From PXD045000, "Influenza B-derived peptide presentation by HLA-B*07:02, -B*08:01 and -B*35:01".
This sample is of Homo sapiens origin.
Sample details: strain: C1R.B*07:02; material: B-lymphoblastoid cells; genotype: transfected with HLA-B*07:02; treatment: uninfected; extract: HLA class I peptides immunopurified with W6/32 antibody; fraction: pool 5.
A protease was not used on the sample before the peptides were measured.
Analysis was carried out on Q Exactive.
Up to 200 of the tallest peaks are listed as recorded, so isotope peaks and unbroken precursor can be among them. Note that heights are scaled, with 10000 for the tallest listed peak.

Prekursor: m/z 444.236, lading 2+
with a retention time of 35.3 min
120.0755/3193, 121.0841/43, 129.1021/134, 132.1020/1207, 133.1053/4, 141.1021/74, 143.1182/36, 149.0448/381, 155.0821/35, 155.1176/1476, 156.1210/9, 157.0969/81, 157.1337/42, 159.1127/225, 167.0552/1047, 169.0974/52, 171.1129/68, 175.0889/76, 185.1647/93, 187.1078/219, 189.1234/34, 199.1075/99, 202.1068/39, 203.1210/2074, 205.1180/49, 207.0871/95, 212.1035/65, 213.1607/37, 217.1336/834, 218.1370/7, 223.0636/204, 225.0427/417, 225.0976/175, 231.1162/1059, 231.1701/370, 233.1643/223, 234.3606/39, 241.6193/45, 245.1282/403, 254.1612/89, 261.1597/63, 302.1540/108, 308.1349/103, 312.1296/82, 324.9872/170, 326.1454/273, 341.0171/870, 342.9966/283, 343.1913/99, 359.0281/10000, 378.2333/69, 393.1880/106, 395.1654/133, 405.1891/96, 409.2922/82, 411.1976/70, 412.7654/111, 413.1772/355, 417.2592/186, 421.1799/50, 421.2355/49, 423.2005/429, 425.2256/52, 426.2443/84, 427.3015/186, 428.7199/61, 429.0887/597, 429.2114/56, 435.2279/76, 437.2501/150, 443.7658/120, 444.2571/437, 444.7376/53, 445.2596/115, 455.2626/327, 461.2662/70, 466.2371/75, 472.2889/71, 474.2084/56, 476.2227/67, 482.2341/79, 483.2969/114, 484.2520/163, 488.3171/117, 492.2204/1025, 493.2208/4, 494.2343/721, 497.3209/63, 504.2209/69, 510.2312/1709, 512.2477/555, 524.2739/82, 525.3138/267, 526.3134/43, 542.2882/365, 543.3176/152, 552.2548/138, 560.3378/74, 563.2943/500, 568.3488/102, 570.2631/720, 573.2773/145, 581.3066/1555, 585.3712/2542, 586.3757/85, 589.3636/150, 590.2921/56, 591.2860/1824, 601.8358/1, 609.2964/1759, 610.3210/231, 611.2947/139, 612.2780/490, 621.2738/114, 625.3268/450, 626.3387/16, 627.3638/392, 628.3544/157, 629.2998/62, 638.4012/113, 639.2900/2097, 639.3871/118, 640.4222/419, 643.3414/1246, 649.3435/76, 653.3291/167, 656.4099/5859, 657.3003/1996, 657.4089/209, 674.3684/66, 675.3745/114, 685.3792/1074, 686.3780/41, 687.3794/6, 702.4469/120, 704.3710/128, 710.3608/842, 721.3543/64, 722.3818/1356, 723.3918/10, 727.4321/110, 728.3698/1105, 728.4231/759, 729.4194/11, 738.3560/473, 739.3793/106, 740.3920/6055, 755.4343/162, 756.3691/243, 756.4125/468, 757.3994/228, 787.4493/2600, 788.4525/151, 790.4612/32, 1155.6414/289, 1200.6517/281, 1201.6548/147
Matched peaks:
132.10,y1
231.17,y2
455.26,y4
542.29,y5
643.34,y6
740.39,y7
245.13,b2
570.26,b5
657.30,b6
756.37,b7
213.16,y2-H2O
437.25,y4-H2O
625.33,y6-H2O
722.38,y7-H2O
552.25,b5-H2O
639.29,b6-H2O
738.36,b7-H2O
217.13,a2
629.30,a6
728.37,a7
435.23,p-H2O++
308.13,internal TSH-H2O
312.13,internal SHS
326.15,internal TSH
411.20,internal SHSV
413.18,internal TSHS
423.20,internal PTSH
510.23,internal PTSHS
609.30,internal PTSHSV
133.11,y1 isotope
218.14,a2 isotope
723.39,y7-H2O isotope
Match: FPTSHSVL
How sure: 99%
Modifications: none
Monoisotopic mass: 886.4549 Da
Matched intensity: 31%
Cleavages seen: 7 of 7
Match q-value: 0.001
Protein match: Tetratricopeptide repeat protein 7A (TTC7A, Q9ULT0)
Position in protein: 741-748
Residues whose order the peaks leave open: none